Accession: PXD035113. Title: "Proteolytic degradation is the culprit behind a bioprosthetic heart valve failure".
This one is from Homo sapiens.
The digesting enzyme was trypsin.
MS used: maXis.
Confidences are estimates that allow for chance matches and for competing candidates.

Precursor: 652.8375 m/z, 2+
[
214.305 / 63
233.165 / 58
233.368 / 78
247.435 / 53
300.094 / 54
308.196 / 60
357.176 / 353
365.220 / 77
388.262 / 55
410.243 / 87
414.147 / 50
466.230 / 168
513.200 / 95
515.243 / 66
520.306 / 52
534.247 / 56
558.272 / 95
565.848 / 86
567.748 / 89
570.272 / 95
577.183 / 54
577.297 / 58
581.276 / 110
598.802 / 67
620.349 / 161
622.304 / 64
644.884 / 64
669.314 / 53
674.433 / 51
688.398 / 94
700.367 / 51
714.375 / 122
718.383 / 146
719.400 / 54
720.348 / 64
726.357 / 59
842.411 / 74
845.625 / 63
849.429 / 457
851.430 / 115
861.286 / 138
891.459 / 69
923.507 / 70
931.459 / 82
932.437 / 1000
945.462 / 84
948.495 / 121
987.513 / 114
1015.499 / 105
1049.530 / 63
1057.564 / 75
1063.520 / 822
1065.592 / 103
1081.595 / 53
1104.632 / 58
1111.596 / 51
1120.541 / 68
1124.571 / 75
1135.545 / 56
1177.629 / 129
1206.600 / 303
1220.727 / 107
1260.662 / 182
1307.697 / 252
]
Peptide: (+57.02)-ALDVMVSTFHK - tentative, 40%
Measured neutral mass: 1303.660 Da
Ion assignments: 357.176 b3+, 718.383 y6+, 849.429 y7+, 948.495 y8+, 1063.520 y9+